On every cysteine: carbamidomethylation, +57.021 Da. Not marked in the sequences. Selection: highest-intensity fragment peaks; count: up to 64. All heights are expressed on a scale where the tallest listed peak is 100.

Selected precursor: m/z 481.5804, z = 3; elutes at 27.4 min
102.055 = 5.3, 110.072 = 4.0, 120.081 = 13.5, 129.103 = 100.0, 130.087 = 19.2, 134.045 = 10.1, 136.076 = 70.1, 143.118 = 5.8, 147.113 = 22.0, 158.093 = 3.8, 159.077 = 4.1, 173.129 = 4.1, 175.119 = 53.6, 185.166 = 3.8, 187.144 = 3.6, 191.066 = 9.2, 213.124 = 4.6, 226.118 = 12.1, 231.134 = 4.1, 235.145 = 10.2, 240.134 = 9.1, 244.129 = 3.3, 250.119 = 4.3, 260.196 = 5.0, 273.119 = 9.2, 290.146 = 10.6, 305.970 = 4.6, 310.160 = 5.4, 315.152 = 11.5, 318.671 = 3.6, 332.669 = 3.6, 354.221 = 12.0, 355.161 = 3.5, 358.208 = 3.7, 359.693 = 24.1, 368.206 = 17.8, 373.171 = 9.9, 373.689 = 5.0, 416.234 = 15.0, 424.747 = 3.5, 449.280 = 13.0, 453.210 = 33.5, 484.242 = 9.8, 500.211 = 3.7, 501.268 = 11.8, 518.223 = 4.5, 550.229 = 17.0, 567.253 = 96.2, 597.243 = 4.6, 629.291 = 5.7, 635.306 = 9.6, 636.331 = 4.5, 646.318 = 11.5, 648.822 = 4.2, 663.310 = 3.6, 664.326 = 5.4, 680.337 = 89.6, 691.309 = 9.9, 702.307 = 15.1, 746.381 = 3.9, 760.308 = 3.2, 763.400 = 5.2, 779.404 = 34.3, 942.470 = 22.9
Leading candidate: KEDKYVLNYDR (firm, 99%)
Mods: none
Formula: C64H99N17O21
Precursor error: -0.5 ppm
Bonds covered: 8 of 10
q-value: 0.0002
Taxon: Clostridioides difficile
Measured neutral mass: 1441.719 Da
Interpreted peaks: 102.055 Imm-E, 136.076 Imm-Y, 158.093 y1-NH3, 175.119 y1, 240.134 b2-H2O, 244.129 DK internal, 273.119 y2-NH3, 290.146 y2, 332.669 b5(2+), 355.161 b3-H2O, 373.171 b3, 373.689 b6-NH3(2+), 453.210 y3, 484.242 b4-NH3, 501.268 b4, 550.229 y4-NH3, 567.253 y4, 646.318 b5-H2O, 648.822 y10-H2O(2+), 663.310 y5-NH3, 664.326 b5, 680.337 y5, 763.400 b6, 779.404 y6, 942.470 y7

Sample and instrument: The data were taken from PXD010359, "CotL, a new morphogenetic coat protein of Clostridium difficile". The specimen is from Clostridioides difficile 630. Proteins were cut into peptides with trypsin. The mass spectrometer used was Q Exactive HF, with HCD as the fragmentation method.